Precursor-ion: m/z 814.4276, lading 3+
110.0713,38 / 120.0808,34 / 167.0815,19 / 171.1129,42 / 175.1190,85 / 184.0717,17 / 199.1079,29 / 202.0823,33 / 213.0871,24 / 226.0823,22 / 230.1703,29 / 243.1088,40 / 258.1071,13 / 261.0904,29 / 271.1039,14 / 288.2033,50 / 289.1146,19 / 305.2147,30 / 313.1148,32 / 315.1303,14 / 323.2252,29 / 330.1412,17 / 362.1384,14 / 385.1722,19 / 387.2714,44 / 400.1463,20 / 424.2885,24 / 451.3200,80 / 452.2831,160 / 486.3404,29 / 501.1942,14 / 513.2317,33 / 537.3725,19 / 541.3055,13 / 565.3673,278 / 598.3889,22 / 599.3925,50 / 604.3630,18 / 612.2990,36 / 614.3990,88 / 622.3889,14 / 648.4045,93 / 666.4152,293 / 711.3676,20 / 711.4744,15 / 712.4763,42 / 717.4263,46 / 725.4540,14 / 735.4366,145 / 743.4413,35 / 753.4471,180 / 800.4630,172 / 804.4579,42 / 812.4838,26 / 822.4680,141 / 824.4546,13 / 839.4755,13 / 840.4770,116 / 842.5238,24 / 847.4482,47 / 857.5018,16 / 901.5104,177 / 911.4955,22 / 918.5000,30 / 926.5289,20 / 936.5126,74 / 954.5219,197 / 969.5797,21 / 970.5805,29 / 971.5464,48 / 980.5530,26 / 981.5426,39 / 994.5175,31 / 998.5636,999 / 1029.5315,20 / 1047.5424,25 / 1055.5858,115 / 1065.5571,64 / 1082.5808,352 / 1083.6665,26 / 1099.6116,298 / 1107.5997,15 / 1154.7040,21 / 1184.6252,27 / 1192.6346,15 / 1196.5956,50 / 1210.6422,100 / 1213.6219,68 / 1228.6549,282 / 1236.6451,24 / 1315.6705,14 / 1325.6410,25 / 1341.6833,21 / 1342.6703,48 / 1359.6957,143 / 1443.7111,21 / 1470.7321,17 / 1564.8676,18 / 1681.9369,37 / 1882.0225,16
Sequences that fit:
1. (tmtpro)-FITSSNQMETPTGEQVVLR [99%]
Elemental formula: C99[13C]7H174N26[15N]2O35S | Calculated mass: 2440.2593 Da | Precursor error: +0.7 ppm | Protein: FAD-dependent oxidoreductase domain-containing protein 1 (Foxred1, A6JYJ8) | Location: 247-265 | Neutral mass: 2440.261 Da
Peaks accounted for: immonium F (120.0808), int. TP-CO (171.1129), y1 (175.1190), int. SN-H2O (184.0717), int. TP (199.1079), int. SN (202.0823), int. NQ (243.1088), int. EQ (258.1071), int. ME (261.0904), int. SSN-H2O (271.1039), y2 (288.2033), int. SSN (289.1146), intact tag (305.2147), int. GEQ (315.1303), int. SNQ (330.1412), int. MET (362.1384), int. PTGE (385.1722), y3 (387.2714), a1 (424.2885), b1 (452.2831), y4 (486.3404), int. PTGEQ (513.2317), a2 (537.3725), y10-H2O++ (541.3055), b2 (565.3673), int. PTGEQV (612.2990), y5 (614.3990), b3-H2O (648.4045), b3 (666.4152), a4 (725.4540), b4-H2O (735.4366), y6 (743.4413), b4 (753.4471), y7 (800.4630), a5 (812.4838), b5-H2O (822.4680), b5 (840.4770), y8 (901.5104), a6 (926.5289), b6-H2O (936.5126), b6 (954.5219), y9-H2O (980.5530), y9-NH3 (981.5426), y9 (998.5636), b7-NH3 (1065.5571), b7 (1082.5808), y10 (1099.6116), b8-NH3 (1196.5956), y11-H2O (1210.6422), b8 (1213.6219), y11 (1228.6549), b9-NH3 (1325.6410), y12-H2O (1341.6833), b9 (1342.6703), y12 (1359.6957), b10 (1443.7111), y13-NH3 (1470.7321)

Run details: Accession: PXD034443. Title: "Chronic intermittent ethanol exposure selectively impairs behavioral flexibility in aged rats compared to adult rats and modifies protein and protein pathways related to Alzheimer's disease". Source organism: Rattus norvegicus. Sample details: material: hippocampus; time: young adult (8 weeks old at start); tmt mix: ethanol gavage and water gavage rats; fraction: 3. The peptides result from digestion with trypsin. The peptides were measured on Q Exactive HF.